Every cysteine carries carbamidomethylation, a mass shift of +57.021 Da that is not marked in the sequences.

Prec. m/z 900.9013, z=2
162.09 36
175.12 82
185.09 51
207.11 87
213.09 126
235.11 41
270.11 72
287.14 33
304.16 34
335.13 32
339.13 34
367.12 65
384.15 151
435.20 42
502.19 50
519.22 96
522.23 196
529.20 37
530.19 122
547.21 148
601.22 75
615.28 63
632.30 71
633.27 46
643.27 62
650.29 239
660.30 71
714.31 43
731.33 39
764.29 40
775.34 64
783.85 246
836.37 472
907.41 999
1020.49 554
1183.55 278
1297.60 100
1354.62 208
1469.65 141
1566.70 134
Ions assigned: 175.12 y1 | 185.09 int(SP) | 207.11 a2 | 213.09 int(PD) | 235.11 b2 | 270.11 int(PDG) | 287.14 y2-NH3 | 304.16 y2 | 335.13 int(GNY) | 384.15 int(PDGN) | 435.20 y3 | 522.23 y4 | 547.21 int(PDGNY) | 601.22 b6-NH3 | 633.27 y5-NH3 | 650.29 y5 | 660.30 int(PDGNYI) | 764.29 b7-NH3 | 775.34 y13-NH3(2+) | 783.85 y13(2+) | 836.37 y6 | 907.41 y7 | 1020.49 y8 | 1183.55 y9 | 1297.60 y10 | 1354.62 y11 | 1469.65 y12 | 1566.70 y13
Top hit: FSPDGNYIAWQSMER
ID confidence: 0.99
Precursor error: -3.1 ppm | Bonds covered: 13 of 14 | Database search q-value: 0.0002 | Species: Segatella baroniae | Neutral mass: 1799.788 Da

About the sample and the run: The sample originates from Segatella baroniae B14. Sample conditions: strain: B14; material: cells; medium: M2-B. Digestion enzyme: trypsin. Instrument = Q Exactive HF; fragmentation = HCD.